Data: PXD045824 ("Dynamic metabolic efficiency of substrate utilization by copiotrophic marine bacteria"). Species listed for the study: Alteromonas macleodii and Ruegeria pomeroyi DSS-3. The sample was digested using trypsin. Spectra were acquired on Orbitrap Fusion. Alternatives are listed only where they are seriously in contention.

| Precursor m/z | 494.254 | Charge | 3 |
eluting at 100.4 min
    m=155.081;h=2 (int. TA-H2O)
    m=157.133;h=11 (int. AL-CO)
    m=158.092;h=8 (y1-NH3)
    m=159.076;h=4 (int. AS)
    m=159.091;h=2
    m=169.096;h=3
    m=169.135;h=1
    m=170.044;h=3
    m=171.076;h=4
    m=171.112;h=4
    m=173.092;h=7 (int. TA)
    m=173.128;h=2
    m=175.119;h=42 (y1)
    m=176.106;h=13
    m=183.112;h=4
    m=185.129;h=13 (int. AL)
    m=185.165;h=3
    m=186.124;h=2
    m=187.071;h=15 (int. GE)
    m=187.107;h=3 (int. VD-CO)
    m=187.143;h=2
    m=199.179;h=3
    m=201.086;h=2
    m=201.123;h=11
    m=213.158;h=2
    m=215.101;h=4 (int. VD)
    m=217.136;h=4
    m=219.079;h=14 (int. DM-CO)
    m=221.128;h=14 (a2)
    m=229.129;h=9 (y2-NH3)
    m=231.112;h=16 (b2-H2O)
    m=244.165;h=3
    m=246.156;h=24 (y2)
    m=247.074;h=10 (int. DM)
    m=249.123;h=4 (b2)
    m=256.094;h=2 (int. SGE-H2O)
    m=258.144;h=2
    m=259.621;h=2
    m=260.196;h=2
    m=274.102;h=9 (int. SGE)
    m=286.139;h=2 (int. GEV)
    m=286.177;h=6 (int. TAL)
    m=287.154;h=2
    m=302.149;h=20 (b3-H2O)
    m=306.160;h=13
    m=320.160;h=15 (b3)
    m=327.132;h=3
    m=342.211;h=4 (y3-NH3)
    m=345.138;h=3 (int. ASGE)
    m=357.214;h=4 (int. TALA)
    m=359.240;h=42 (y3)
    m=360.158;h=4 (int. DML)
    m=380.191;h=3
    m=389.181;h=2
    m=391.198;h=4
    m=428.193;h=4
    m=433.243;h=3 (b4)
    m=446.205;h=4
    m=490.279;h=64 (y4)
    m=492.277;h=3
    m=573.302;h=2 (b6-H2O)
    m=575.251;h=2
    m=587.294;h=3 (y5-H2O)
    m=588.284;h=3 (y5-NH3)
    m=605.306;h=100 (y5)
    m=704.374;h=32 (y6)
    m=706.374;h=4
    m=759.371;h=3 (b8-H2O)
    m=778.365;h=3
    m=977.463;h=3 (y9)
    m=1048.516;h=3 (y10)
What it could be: {"FTALASGEVDMLAR": 0.99}
Elemental formula: C64H105N17O21S
Theoretical neutral mass: 1479.7392 Da
Share of listed intensity explained: 81%
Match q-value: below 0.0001
Source protein: Glutamate/glutamine/aspartate/asparagine ABC transporter, periplasmic substrate-binding protein (SPO0519, Q5LW24)
Location: 129-142
Neutral mass: 1479.740 Da
Order taken from the database: F1-T2, S6-E8